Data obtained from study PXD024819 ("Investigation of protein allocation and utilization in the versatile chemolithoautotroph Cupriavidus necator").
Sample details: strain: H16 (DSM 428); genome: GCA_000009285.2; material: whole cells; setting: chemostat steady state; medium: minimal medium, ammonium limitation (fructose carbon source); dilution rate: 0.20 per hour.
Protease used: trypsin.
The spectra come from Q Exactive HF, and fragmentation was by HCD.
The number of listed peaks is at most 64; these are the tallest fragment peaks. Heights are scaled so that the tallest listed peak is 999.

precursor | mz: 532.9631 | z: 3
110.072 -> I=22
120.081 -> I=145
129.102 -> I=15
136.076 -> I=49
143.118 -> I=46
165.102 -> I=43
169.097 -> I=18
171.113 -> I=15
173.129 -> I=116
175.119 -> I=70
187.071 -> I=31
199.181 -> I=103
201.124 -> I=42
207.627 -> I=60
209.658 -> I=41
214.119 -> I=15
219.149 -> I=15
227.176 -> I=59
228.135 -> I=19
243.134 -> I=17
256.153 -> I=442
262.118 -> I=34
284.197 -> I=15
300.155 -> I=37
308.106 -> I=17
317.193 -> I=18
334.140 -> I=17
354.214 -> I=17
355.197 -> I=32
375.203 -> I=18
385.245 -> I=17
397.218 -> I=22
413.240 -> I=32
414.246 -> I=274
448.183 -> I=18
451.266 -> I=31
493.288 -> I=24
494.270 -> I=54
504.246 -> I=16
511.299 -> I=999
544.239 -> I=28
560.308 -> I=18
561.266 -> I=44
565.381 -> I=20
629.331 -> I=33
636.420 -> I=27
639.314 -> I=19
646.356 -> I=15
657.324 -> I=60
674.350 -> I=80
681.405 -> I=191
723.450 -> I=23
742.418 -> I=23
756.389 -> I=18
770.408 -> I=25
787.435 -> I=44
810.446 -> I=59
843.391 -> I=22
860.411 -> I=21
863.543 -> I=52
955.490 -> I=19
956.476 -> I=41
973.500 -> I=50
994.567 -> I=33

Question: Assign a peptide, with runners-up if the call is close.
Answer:
* LLGEFNLEGIPPAAR - 99%

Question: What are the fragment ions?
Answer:
Imm-F	120.08
int. LG-CO	143.12
int. PA	169.10
int. LG	171.11
y1	175.12
int. GE	187.07
a2	199.18
y4++	207.63
b2	227.18
int. NL	228.14
int. LE	243.13
y5++	256.15
int. FN	262.12
b3	284.20
int. LGE	300.16
y3	317.19
int. GEF	334.14
int. FNL	375.20
a4	385.25
y4-NH3	397.22
b4	413.24
y4	414.25
int. GEFN	448.18
y5-NH3	494.27
int. EFNL	504.25
y5	511.30
b5	560.31
a6	646.36
b6-NH3	657.32
b6	674.35
y7	681.41
b7-NH3	770.41
b7	787.44
y8	810.45
b9-H2O	955.49
b9-NH3	956.48
b9	973.50

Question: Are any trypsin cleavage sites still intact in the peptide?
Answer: There are none.

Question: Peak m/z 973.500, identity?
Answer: The ion at m/z 973.500 is b9, corresponding to the first 9 residues (LLGEFNLEG), charge 1+.

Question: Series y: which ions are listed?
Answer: y1, y3, y4, y5, y7 and y8.

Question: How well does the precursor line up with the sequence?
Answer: Calculated m/z: 532.9630; error: +0.2 ppm.